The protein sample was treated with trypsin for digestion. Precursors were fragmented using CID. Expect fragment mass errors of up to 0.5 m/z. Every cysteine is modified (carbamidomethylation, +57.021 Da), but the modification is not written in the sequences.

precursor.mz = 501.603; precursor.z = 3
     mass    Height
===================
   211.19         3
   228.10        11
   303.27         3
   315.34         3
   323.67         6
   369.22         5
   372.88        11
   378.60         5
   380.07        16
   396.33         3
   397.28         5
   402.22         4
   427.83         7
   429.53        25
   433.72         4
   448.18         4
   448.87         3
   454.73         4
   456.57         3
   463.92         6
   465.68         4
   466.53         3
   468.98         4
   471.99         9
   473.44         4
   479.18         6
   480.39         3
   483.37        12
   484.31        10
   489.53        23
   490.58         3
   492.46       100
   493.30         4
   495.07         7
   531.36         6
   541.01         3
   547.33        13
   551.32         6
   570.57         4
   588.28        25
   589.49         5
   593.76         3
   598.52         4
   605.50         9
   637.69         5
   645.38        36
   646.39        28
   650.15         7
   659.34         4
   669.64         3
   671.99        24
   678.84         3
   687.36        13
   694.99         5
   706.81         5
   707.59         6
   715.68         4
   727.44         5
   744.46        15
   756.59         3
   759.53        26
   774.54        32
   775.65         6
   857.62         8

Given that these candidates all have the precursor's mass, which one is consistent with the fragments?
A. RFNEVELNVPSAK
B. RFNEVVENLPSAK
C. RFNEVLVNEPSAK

C, i.e. RFNEVLVNEPSAK. Match counts for b and y ions: 10 for A, 13 for B and 15 for C.

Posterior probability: 99%
Ion assignments: 372.88 is y7++, 402.22 is y4, 429.53 is y8++, 531.36 is y5, 547.33 is b4, 551.32 is b9++, 645.38 is y6, 744.46 is y7, 759.53 is b6, 857.62 is y8